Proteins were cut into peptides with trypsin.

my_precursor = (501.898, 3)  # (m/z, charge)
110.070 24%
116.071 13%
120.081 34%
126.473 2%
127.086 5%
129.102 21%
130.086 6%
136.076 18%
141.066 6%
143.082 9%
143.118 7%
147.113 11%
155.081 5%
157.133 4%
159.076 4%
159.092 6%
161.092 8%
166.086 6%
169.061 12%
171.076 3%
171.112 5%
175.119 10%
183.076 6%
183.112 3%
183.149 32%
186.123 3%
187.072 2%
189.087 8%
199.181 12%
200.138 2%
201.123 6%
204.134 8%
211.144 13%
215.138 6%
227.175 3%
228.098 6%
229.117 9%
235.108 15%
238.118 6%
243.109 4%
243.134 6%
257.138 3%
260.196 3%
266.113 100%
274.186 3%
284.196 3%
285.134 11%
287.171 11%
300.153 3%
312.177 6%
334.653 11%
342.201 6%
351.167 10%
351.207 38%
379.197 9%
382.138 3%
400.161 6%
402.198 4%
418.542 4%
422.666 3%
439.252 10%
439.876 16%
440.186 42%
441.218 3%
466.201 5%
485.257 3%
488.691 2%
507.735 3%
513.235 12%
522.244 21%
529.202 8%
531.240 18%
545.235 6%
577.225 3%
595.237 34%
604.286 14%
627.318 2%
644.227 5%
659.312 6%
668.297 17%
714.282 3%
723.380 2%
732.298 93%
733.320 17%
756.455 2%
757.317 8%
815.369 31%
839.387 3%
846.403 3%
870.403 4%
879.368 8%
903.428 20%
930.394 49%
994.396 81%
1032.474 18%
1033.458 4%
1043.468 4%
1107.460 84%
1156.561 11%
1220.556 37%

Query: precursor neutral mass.
The neutral mass is 1502.672 Da, from (m/z − 1.00728) × 3.

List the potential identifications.
EGPLLDFHEDM[+15.9949]GK 0.99

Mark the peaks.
{"H immonium": 110.070, "F immonium": 120.081, "internal GP-CO": 127.086, "y1-H2O": 129.102, "y1-NH3": 130.086, "y1": 147.113, "internal GP": 155.081, "a2": 159.076, "b2-H2O": 169.061, "internal PL-CO": 183.149, "y2-H2O": 186.123, "b2": 187.072, "internal LL-CO": 199.181, "internal LD-CO": 201.123, "y2": 204.134, "internal PL": 211.144, "internal LL": 227.175, "internal LD": 229.117, "internal FH-CO": 257.138, "b3-H2O": 266.113, "internal FH": 285.134, "y3-CH4SO": 287.171, "internal LLD": 342.201, "y3": 351.167, "b4-H2O": 379.197, "internal HED": 382.138, "internal DFH": 400.161, "y4-CH4SO": 402.198, "internal PLLD": 439.252, "y11^3": 439.876, "y7^2": 440.186, "y4": 466.201, "y8-H2O^2": 488.691, "internal DFHE": 529.202, "y5-CH4SO": 531.240, "y9-H2O^2": 545.235, "y5-H2O": 577.225, "y5": 595.237, "y11^2": 659.312, "y6-CH4SO": 668.297, "y6-H2O": 714.282, "internal PLLDFH": 723.380, "y6": 732.298, "y7-CH4SO": 815.369, "y7": 879.368, "y8-CH4SO": 930.394, "y8": 994.396, "y9": 1107.460, "y10-CH4SO": 1156.561, "y10": 1220.556}